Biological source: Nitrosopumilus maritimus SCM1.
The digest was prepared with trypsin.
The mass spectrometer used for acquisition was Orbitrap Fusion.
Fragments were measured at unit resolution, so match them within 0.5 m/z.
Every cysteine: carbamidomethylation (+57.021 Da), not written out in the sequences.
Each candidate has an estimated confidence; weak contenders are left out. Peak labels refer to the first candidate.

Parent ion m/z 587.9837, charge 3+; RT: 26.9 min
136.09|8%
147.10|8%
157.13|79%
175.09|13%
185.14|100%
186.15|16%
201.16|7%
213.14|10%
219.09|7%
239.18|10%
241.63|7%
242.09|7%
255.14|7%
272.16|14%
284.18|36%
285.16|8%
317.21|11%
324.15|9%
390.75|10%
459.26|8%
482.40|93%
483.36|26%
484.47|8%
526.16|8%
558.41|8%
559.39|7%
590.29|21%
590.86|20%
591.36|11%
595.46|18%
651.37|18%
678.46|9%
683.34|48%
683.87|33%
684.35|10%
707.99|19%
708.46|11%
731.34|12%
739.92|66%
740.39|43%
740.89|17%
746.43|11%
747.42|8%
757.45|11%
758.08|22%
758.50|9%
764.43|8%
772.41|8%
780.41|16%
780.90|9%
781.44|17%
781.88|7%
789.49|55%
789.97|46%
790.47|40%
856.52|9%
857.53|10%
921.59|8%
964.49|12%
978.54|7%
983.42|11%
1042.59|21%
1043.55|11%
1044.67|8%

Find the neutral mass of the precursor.
The value is 1760.929 Da, the product of (m/z − 1.00728) and 3.

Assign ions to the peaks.
175.09: y1 +R
272.16: y2 +P
482.40: y4 +PL
241.63: y4^2
595.46: y5 +L
856.52: y7 +NM[+15.9949]
1042.59: y9 +GE
590.29: y10^2 +H
683.34: y12^2 +GE
739.92: y13^2 +I
789.49: y14^2 +V
185.14: b2 +AL
284.18: b3 +V
255.14: y2-NH3
780.41: y14-H2O^2
157.13: a2 or y1-H2O
483.36: y4+i
1043.55: y9+i

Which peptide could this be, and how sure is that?
ALVIGEHGENM[+15.9949]LPLPR
Conf.: very strong

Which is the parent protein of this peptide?
Malate dehydrogenase (mdh, A9A450), residues 167 to 182.